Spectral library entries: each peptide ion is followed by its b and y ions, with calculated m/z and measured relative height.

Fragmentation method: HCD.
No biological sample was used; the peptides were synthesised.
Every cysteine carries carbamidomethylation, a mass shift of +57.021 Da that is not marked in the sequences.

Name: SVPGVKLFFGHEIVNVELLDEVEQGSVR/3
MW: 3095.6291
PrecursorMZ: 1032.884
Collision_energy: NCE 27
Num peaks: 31
175.1190 18 y1
187.1077 15 b2
274.1874 6 y2
418.2408 21 y4
440.2504 4 b5
546.2994 21 y5
585.3269 5 b11(2+)
649.8482 56 b12(2+)
675.3420 39 y6
706.3903 37 b13(2+)
755.9245 32 b14(2+)
774.4105 23 y7
812.9459 35 b15(2+)
862.4802 34 b16(2+)
903.4531 30 y8
927.0015 44 b17(2+)
983.5435 37 b18(2+)
1018.4800 78 y9
1033.0316 100 y18(2+)
1040.0854 16 b19(2+)
1061.5424 9 y19(2+)
1097.5990 7 b20(2+)
1131.5641 51 y10
1162.1202 14 b21(2+)
1244.6481 33 y11
1329.2003 7 y23(2+)
1373.6907 51 y12
1455.7716 14 y26(2+)
1472.7592 12 y13
1586.8020 24 y14
1685.8705 8 y15

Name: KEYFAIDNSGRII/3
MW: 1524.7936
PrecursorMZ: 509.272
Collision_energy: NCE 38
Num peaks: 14
132.1019 16 y1
245.1860 4 y2
258.1448 20 b2
401.2871 5 y3
421.2082 22 b3
458.3085 62 y4
545.3406 60 y5
568.2766 33 b4
639.3137 100 b5
659.3835 71 y6
752.3978 10 b6
774.4105 72 y7
867.4247 7 b7
887.4945 5 y8

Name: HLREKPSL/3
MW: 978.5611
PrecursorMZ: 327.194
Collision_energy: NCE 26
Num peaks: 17
110.0706 85 imm(H)
132.1019 54 y1
204.1293 5 b3(2+)
219.1339 15 y2
251.1503 17 b2
268.6506 7 b4(2+)
287.1658 1 y5(2+)
316.1867 7 y3
332.6981 85 b5(2+)
365.2163 15 y6(2+)
381.2245 35 b6(2+)
421.7584 48 y7(2+)
424.7405 100 b7(2+)
444.2816 1 y4
536.2939 10 b4
664.3889 56 b5
729.4254 10 y6

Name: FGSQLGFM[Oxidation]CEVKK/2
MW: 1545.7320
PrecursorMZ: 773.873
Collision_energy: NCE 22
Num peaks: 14
147.1128 14 y1
275.2078 22 y2
374.2762 10 y3
420.1878 25 b4
533.2719 33 b5
590.2933 8 b6
628.3123 12 y10(2+)
671.8283 31 y11(2+)
700.8205 11 b12(2+)
737.3617 10 b7
810.3848 13 y6
957.4532 12 y7
1014.4747 100 y8
1127.5587 28 y9

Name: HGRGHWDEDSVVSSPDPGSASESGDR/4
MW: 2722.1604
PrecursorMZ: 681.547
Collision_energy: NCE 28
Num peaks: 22
175.1190 16 y1
195.0876 5 b2
434.1994 12 y4
481.7123 100 y10(2+)
545.7261 9 b9(2+)
563.2420 17 y5
587.7522 20 y12(2+)
589.2421 11 b10(2+)
620.2750 7 b17(3+)
638.7763 63 b11(2+)
639.2821 32 b18(3+)
650.2740 43 y6
688.3105 63 b12(2+)
721.3111 24 y7
731.8265 19 b13(2+)
775.3426 32 b14(2+)
808.3431 16 y8
846.3754 10 b7
865.3646 27 y9
881.3824 94 b16(2+)
962.4174 59 y10
1077.4443 9 y11

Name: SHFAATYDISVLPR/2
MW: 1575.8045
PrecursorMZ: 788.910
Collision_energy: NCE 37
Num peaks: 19
175.1190 5 y1
225.0982 100 b2
272.1717 13 y2
372.1666 39 b3
385.2558 4 y3
443.2037 9 b4
484.3242 2 y4
514.2408 3 b5
571.3562 6 y5
615.2885 1 b6
684.4403 35 y6
745.3936 1 y13(2+)
799.4672 6 y7
893.3788 1 b8
962.5306 9 y8
1063.5782 14 y9
1134.6154 17 y10
1205.6525 26 y11
1352.7208 29 y12

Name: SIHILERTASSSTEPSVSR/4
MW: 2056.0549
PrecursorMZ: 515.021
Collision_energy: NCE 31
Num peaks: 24
175.1190 7 y1
201.1234 4 b2
262.1510 8 y2
273.1557 57 y5(2+)
338.1823 27 b3
361.2194 11 y3
425.2507 1 b7(2+)
448.2514 39 y4
451.2664 11 b4
475.7745 3 b8(2+)
511.2931 6 b9(2+)
545.3042 100 y5
554.8091 12 b10(2+)
564.3504 3 b5
598.3251 6 b11(2+)
641.8411 5 b12(2+)
657.3482 3 y18(3+)
674.3468 22 y6
692.3650 3 b13(2+)
693.3930 3 b6
756.8863 3 b14(2+)
1021.5789 2 b9
1195.6429 1 b11
1282.6750 1 b12

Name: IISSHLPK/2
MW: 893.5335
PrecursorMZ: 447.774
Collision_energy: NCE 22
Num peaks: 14
147.1128 1 y1
227.1754 31 b2
244.1656 9 y2
314.2074 2 b3
334.6899 4 y6(2+)
357.2496 2 y3
391.2320 10 y7(2+)
494.3085 1 y4
538.2984 3 b5
581.3406 4 y5
651.3824 7 b6
668.3726 100 y6
748.4352 1 b7
781.4567 13 y7

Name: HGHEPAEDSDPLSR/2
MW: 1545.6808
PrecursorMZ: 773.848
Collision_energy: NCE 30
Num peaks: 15
175.1190 4 y1
195.0876 21 b2
332.1466 9 b3
461.1891 43 b4
472.2878 100 y4
674.3468 10 y6
676.8075 26 y12(2+)
705.3182 14 y13(2+)
789.3737 3 y7
873.3486 7 b8
989.4534 3 y9
1075.4076 35 b10
1086.5062 73 y10
1215.5488 12 y11
1352.6077 3 y12

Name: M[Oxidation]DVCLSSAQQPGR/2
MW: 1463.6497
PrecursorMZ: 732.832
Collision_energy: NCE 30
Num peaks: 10
175.1190 19 y1
263.0696 46 b2
329.1932 59 y3
362.1380 60 b3
656.3475 19 y6
743.3795 54 y7
830.4115 88 y8
943.4955 21 y9
1103.5262 100 y10
1202.5946 15 y11

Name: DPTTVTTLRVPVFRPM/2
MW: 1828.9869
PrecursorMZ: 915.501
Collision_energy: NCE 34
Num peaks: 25
150.0583 1 y1
213.0870 1 b2
247.1111 4 y2
314.1347 1 b3
403.2122 1 y3
415.1823 1 b4
493.2693 1 b9(2+)
501.2893 1 y8(2+)
514.2507 1 b5
557.8313 1 y9(2+)
608.3552 1 y10(2+)
615.2985 1 b6
649.3490 1 y5
658.8790 1 y11(2+)
708.4132 1 y12(2+)
746.4018 4 y6
758.9371 1 y13(2+)
792.4489 11 b14(2+)
809.4609 1 y14(2+)
840.9752 1 b15(2+)
845.4702 2 y7
857.9873 100 y15(2+)
985.5313 1 b9
1084.5997 1 b10
1280.7208 1 b12

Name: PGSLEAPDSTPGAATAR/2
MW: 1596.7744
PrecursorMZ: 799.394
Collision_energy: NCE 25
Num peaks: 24
155.0815 4 b2
175.1190 3 y1
242.1135 12 b3
246.1561 1 y2
347.2037 3 y3
355.1976 11 b4
418.2408 3 y4
484.2402 29 b5
522.2595 5 y11(2+)
546.2994 2 y6
555.2773 49 b6
557.7780 2 y12(2+)
643.3522 23 y7
652.3301 2 b7
744.3999 5 y8
767.3570 8 b8
831.4319 13 y9
854.3890 2 b9
946.4589 5 y10
955.4367 5 b10
1043.5116 100 y11
1114.5487 34 y12
1243.5913 14 y13
1356.6754 2 y14

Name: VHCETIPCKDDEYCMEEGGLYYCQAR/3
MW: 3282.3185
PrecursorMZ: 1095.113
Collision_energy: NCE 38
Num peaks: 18
175.1190 28 y1
237.1346 100 b2
246.1561 10 y2
374.2146 13 y3
397.1653 38 b3
526.2078 16 b4
534.2453 22 y4
627.2555 22 b5
697.3086 36 y5
740.3396 16 b6
860.3719 34 y6
973.4560 8 y7
1030.4774 19 y8
1087.4989 66 y9
1216.5415 36 y10
1345.5841 35 y11
1476.6246 20 y12
1636.6553 13 y13